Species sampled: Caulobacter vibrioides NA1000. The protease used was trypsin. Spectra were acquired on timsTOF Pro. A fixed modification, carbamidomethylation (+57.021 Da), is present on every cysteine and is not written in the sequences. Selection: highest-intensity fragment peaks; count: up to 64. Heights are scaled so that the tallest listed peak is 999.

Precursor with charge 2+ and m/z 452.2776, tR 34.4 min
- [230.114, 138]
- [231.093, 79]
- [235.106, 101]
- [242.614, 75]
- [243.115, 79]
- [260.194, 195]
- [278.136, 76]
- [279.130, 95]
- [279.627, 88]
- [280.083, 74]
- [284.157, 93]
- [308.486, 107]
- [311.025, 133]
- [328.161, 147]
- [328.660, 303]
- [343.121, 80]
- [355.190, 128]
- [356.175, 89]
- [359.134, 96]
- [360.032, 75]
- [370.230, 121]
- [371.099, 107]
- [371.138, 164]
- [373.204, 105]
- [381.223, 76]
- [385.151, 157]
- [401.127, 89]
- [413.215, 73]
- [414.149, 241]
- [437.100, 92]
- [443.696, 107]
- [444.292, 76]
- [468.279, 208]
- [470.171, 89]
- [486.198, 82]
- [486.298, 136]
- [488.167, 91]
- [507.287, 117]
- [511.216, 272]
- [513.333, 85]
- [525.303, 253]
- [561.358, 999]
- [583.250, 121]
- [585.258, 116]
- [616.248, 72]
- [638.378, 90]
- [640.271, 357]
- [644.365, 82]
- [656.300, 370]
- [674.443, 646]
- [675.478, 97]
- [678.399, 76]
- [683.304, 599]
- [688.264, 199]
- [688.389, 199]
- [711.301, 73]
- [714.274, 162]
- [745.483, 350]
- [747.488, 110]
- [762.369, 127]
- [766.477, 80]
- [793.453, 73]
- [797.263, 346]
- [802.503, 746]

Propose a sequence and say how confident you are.
TGALSTLLK (prob. 0.99)

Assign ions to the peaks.
230.114: b(3), 260.194: y(2), 561.358: y(5), 644.365: b(7), 674.443: y(6), 745.483: y(7), 802.503: y(8)

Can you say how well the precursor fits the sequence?
Theoretical m/z = 452.2791, thus error = -3.4 ppm.